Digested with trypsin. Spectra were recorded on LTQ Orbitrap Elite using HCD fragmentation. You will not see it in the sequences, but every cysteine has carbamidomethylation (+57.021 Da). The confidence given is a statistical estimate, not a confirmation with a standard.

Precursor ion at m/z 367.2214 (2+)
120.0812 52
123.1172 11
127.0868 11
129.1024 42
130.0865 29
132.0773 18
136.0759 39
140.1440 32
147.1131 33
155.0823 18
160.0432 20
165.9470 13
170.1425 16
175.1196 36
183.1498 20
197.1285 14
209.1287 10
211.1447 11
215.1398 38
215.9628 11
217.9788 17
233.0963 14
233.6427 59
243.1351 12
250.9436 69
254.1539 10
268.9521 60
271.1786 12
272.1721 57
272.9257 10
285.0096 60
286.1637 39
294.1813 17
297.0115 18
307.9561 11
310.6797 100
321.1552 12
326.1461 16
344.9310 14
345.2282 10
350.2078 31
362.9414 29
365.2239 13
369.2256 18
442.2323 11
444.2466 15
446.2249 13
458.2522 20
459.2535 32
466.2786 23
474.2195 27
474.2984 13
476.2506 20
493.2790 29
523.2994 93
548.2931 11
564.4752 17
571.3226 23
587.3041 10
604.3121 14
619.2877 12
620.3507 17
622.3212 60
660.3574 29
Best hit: LPGPPPR
Probability correct: 95%
Elemental formula: C34H56N10O8
Mass error: -0.0 ppm
Backbone bonds with an ion: 6 of 6
Order not fixed by the main ion series: none
Fragment matches:
y_1	175.1196
y_2	272.1721
y_3	369.2256
y_4	466.2786
y_4++	233.6427
y_5	523.2994
y_6	620.3507
y_6++	310.6797
b_2	211.1447
a_2	183.1498